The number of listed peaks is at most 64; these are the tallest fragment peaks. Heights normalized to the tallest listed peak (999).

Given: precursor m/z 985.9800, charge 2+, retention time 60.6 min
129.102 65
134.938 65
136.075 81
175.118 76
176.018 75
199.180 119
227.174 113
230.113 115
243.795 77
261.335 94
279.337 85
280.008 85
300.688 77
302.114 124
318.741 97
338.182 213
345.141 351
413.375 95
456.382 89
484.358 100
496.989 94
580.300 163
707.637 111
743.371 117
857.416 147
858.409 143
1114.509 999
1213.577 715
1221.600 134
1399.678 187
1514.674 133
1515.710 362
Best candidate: LLTQDWVQENYLEYR with an M+1 precursor (confidence 65%) / LLTQ(deam)DWVQENYLEYR (confidence 25%)
Either deamidation, or the instrument picked a heavier isotope.
Measured neutral mass: 1969.945 Da (M+1 peak)
Peak assignments, taking the likeliest candidate: 175.118 is y1, 338.182 is y2, 580.300 is y4, 743.371 is y5, 857.416 is y6, 1114.509 is y8, 1213.577 is y9, 1399.678 is y10, 1514.674 is y11, 227.174 is b2, 199.180 is a2, 230.113 is int. TQ, 302.114 is int. DW, 345.141 is int. TQD, 136.075 is imm. Y

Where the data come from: Sample: Homo sapiens. Digestion: trypsin. MS/MS fragmentation: HCD.